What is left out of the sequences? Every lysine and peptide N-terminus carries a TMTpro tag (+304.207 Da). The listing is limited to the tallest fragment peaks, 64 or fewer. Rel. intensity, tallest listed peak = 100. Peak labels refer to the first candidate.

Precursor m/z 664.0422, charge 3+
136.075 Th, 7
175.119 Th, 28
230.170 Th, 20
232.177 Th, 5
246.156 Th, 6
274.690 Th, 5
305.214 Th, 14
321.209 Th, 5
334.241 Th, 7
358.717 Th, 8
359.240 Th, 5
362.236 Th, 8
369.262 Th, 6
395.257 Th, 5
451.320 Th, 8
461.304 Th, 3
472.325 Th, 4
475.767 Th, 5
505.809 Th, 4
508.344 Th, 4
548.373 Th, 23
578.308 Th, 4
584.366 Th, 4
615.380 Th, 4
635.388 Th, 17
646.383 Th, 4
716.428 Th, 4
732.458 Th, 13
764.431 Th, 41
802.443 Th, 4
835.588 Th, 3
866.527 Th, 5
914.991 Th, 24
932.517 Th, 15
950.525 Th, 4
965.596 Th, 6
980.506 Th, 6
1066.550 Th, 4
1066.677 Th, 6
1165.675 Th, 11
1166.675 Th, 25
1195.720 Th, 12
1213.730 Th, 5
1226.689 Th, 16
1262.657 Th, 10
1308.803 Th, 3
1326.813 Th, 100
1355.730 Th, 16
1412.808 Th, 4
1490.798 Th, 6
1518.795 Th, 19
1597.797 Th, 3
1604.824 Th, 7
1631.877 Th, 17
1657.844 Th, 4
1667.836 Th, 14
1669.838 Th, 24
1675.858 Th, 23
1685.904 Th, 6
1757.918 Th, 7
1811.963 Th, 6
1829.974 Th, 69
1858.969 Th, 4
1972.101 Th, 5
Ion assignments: 175.119: y1 +R, 246.156: y2 +A, 359.240: y3 +L, 472.325: y4 +L, 635.388: y5 +Y, 764.431: y6 +E, 980.506: y8 +TD, 1412.808: y9 +K, 362.236: b1 +G, 578.308: b3 +SE, 505.809: b4++ +K, 1226.689: b6 +TD, 1355.730: b7 +E, 1518.795: b8 +Y, 1631.877: b9 +L, 334.241: a1, 1490.798: a8, 136.075: imm Y, 305.214: intact tag
Best match: GSEKTDEYLLAR
Assignment confidence: very high
Elemental formula: C75[13C]14H146N18[15N]4O28
Calculated mass: 1989.1028 Da
Precursor error: +1.0 ppm
Share of listed intensity explained: 30%
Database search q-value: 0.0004
Source protein: Disabled homolog 2 (Dab2, P98078)
Neutral mass: 1989.105 Da
Stretches of unproven order: S2-E3, T5-D6

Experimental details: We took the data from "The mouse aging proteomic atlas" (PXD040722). The sample material stems from Mus musculus. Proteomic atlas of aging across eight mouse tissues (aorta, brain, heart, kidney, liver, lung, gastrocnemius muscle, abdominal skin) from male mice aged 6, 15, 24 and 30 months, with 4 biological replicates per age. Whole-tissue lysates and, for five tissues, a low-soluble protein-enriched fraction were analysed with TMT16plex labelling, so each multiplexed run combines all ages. Sample conditions: strain: C57BL/6J; genotype: wild type; mixed in run: ages 6, 15, 24 and 30 months. Protease used: trypsin. Mass spectrometer used: Orbitrap Fusion Lumos.